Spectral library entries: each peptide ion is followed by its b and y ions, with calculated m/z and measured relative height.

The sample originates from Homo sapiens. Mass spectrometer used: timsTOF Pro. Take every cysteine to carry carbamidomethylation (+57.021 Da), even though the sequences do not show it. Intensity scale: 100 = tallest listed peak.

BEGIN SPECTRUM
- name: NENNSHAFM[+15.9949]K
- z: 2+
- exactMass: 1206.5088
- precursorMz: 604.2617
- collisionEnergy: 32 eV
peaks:
244.093 <30> b2
294.148 <69> y2
358.136 <80> b3
441.217 <100> y3
512.254 <75> y4
559.211 <61> b5
649.313 <21> y5
696.270 <22> b6
736.345 <58> y6
767.307 <49> b7
850.388 <37> y7
914.375 <63> b8
964.431 <46> y8
1061.411 <36> b9
1093.473 <11> y9
END SPECTRUM

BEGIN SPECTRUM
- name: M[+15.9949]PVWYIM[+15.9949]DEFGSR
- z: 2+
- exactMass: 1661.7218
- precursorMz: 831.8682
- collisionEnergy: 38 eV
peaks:
245.095 <73> b2
262.151 <22> y2
319.172 <25> y3
344.164 <100> b3
466.241 <51> y4
530.243 <49> b4
595.283 <35> y5
693.307 <14> b5
710.310 <22> y6
806.391 <31> b6
857.346 <34> y7
970.430 <19> y8
1068.453 <30> b8
1133.493 <66> y9
1319.573 <53> y10
END SPECTRUM

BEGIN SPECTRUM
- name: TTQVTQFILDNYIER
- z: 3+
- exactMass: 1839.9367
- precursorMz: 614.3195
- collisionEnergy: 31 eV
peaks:
304.162 <72> y2
331.161 <34> b3
417.246 <61> y3
430.230 <27> b4
461.735 <69> y7²⁺
531.277 <68> b5
580.309 <100> y4
659.336 <53> b6
694.352 <74> y5
706.364 <52> y11²⁺
806.404 <39> b7
809.379 <69> y6
919.488 <14> b8
922.463 <66> y7
1032.572 <19> b9
1035.547 <15> y8
1147.599 <45> b10
1182.615 <7> y9
END SPECTRUM

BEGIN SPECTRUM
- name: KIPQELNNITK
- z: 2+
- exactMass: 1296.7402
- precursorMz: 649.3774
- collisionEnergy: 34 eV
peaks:
242.186 <43> b2
248.160 <47> y2
361.245 <8> y3
589.330 <17> y5
702.414 <47> y6
831.457 <47> y7
937.510 <35> b8
959.516 <37> y8
1056.568 <100> y9
1151.642 <21> b10
END SPECTRUM

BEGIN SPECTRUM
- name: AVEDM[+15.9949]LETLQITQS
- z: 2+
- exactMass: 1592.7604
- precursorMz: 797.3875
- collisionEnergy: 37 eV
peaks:
234.108 <60> y2
335.156 <79> y3
448.240 <84> y4
562.218 <52> b5
675.302 <40> b6
790.430 <100> y7
804.344 <17> b7
1146.535 <97> b10
END SPECTRUM

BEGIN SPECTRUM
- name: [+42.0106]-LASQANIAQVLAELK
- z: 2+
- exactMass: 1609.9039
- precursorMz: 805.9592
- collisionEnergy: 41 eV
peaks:
227.139 <22> b2
260.197 <50> y2
314.171 <40> b3
389.239 <49> y3
442.230 <50> b4
460.277 <81> y4
513.267 <100> b5
573.361 <50> y5
627.310 <62> b6
672.429 <43> y6
740.394 <37> b7
800.488 <41> y7
811.431 <94> b8
871.525 <33> y8
984.609 <46> y9
1038.558 <8> b10
1098.652 <24> y10
1169.689 <37> y11
1297.747 <8> y12
1384.779 <8> y13
END SPECTRUM

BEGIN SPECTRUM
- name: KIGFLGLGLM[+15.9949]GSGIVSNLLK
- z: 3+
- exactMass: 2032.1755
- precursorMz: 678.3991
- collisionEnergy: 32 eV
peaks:
242.186 <57> b2
337.216 <33> y6²⁺
393.747 <36> b8²⁺
393.758 <53> y7²⁺
446.276 <32> b4
465.785 <36> y9²⁺
487.324 <39> y4
523.807 <41> b10²⁺
552.318 <35> b11²⁺
559.360 <29> b5
567.813 <66> y11²⁺
574.356 <88> y5
595.834 <45> b12²⁺
616.382 <32> b6
624.344 <20> b13²⁺
624.355 <29> y12²⁺
673.424 <100> y6
729.466 <29> b7
786.487 <76> b8
786.508 <35> y7
843.530 <24> y8
887.500 <19> b18²⁺
899.571 <45> b9
930.562 <35> y9
987.583 <50> y10
1046.607 <5> b10
1103.628 <23> b11
1134.619 <28> y11
1247.682 <24> b13
1247.703 <27> y12
1360.766 <6> b14
END SPECTRUM

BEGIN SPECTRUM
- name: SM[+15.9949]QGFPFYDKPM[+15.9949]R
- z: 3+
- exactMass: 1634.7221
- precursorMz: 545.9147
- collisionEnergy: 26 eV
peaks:
235.075 <37> b2
363.133 <33> b3
419.207 <100> y3
420.155 <46> b4
486.734 <59> y7²⁺
535.260 <76> y8²⁺
547.302 <17> y4
567.223 <6> b5
608.795 <49> y9²⁺
637.305 <61> y10²⁺
662.329 <80> y5
664.276 <5> b6
701.335 <46> y11²⁺
811.344 <16> b7
825.392 <48> y6
972.461 <27> y7
974.408 <24> b8
1069.514 <27> y8
END SPECTRUM

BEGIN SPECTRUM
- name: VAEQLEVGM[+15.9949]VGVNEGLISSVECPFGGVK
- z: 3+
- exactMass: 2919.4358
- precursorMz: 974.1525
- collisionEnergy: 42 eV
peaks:
300.155 <27> b3
360.224 <20> y4
428.214 <27> b4
507.293 <14> y5
540.263 <44> y10²⁺
541.298 <36> b5
583.779 <27> y11²⁺
604.345 <100> y6
640.321 <25> y12²⁺
670.341 <68> b6
725.374 <17> y14²⁺
764.376 <20> y7
769.409 <32> b7
826.430 <11> b8
893.419 <55> y8
924.962 <12> y18²⁺
973.466 <26> b9
974.496 <28> y19²⁺
992.487 <19> y9
1072.534 <32> b10
1076.524 <23> y21²⁺
1079.519 <18> y10
1126.058 <30> y22²⁺
1166.551 <45> y11
1228.624 <10> b12
1279.635 <27> y12
1342.667 <9> b13
1578.783 <11> y15
1641.815 <5> b16
END SPECTRUM